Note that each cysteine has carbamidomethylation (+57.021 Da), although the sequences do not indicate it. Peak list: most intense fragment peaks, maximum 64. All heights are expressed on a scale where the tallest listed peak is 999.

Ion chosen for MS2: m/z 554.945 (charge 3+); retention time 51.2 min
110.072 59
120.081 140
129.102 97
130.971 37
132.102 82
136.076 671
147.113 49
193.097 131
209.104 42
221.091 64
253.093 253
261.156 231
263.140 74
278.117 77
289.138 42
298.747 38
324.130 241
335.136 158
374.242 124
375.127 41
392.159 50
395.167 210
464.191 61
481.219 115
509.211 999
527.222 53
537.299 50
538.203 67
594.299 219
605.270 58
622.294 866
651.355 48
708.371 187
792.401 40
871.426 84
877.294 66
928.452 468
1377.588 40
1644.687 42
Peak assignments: 509.211 b5+; 622.294 b6+; 136.076 immonium Y; 928.452 y8+; 253.093 b2+; 324.130 b3+; 261.156 y2+; 594.299 a6+; 395.167 b4+; 708.371 y6+; 335.136 internal YGN; 193.097 internal GY-CO; 374.242 y3+; 481.219 a5+; 129.102 y1-H2O+; 871.426 y7+; 221.091 internal GY; 110.072 immonium H; 605.270 b6-NH3+; 392.159 internal GYGN; 537.299 y4+; 147.113 y1+; 209.104 internal HA; 792.401 b8+
Proposed sequence: DHAANIIGYGNYINK [high, 99%]
Elemental formula: C74H111N21O23
Monoisotopic mass: 1661.8162 Da
Intensity explained: 86%
Bond coverage: 12 of 14
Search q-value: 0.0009
Taxon: Plasmodium falciparum
Termini: one end was not made by the enzyme
Order not shown by the fragments: D1-H2, G10-N11

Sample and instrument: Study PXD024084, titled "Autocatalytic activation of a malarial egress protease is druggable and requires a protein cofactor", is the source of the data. Species: Plasmodium falciparum 3D7. The study examines how the malaria parasite egress protease SERA6 is activated at egress. Internally HA-tagged SERA6 (SERA6-mTAP) was immunoprecipitated from schizonts sampled over the course of egress. Coomassie-stained gel bands were analysed by peptide mapping to define the processed SERA6 species and co-purifying proteins. The sample: material: schizonts (in human erythrocytes); extract: anti-HA immunoprecipitate, SDS-PAGE gel band; fraction: gel band B. Digestion was done with trypsin. The peptide ions were fragmented by HCD; the mass spectrometer was Orbitrap Fusion Lumos.